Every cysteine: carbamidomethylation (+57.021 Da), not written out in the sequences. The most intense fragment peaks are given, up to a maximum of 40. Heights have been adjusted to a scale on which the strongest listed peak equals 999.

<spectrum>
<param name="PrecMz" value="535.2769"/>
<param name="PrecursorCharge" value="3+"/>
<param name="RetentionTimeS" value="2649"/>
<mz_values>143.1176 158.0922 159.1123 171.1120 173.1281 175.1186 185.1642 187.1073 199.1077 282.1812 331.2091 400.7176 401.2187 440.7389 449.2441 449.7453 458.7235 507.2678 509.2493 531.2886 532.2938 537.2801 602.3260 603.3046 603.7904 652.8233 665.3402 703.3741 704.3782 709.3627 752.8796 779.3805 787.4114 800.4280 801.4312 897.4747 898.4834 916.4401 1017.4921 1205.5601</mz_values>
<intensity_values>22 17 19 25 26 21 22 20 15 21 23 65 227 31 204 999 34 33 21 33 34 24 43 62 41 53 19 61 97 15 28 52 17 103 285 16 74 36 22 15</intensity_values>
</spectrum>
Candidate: VSIVSTTHNQAGYAR (prob. 0.90)
Modified residues: none; Bonds covered: 10 of 14; Protein: Probable sugar transferase (Rv1516c, P71795); Position in protein: 9-23
Explained peaks: 158.0922 = y1-NH3, 159.1123 = a2, 175.1186 = y1, 187.1073 = b2, 282.1812 = b3-H2O, 458.7235 = y8 2+, 509.2493 = y9 2+, 537.2801 = y5, 652.8233 = y12 2+, 665.3402 = y6, 709.3627 = y13 2+, 752.8796 = y14 2+, 779.3805 = y7, 916.4401 = y8, 1017.4921 = y9, 1205.5601 = y11
Probable second peptide in the scan: VAPPTAAEVGR, charge 2, m/z 534.30; its peaks: 171.1120 = b2, 331.2091 = y3, 531.2886 = y5, 602.3260 = y6, 703.3741 = y7, 800.4280 = y8, 897.4747 = y9

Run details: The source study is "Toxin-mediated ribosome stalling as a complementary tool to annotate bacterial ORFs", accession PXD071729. Sample source (organism): Mycobacterium tuberculosis H37Rv. Protein digestion was performed with trypsin. These spectra were measured on Orbitrap Eclipse.